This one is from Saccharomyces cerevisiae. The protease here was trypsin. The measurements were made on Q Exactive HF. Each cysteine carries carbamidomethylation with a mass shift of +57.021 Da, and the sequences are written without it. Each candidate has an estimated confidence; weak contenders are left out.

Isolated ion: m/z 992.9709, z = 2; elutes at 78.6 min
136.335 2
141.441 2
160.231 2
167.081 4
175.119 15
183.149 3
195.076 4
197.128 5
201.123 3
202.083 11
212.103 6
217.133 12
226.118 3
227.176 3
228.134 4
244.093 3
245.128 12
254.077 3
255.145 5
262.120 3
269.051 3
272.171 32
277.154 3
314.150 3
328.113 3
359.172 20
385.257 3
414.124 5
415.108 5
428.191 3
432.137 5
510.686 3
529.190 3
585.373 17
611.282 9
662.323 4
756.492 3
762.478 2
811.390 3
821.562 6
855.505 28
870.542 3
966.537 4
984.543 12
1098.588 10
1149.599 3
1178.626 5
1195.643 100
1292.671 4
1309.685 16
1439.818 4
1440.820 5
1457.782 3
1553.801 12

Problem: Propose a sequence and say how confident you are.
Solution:
1) NSDDPFNPNEGNVSLIPR - 0.99

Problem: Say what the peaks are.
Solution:
- y1, 175.119
- internal SL, 201.123
- b2, 202.083
- internal NP, 212.103
- internal PF-CO, 217.133
- internal LI, 227.176
- internal NE, 244.093
- internal PF, 245.128
- y2-NH3, 255.145
- internal FN, 262.120
- y2, 272.171
- internal DDP, 328.113
- internal PFN, 359.172
- y3, 385.257
- b4-H2O, 414.124
- b4-NH3, 415.108
- b4, 432.137
- b5, 529.190
- y5, 585.373
- internal PNEGNV, 611.282
- y8, 855.505
- y9-H2O, 966.537
- y9, 984.543
- y10, 1098.588
- y11-NH3, 1178.626
- y11, 1195.643
- y12-NH3, 1292.671
- y12, 1309.685
- y14, 1553.801

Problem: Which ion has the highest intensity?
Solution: That peak, m/z 1195.643, is y11: the last 11 residues (PNEGNVSLIPR), charge 1+.

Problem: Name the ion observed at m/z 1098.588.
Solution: Peak at m/z 1098.588, assigned y10: the last 10 residues (NEGNVSLIPR), charge 1+.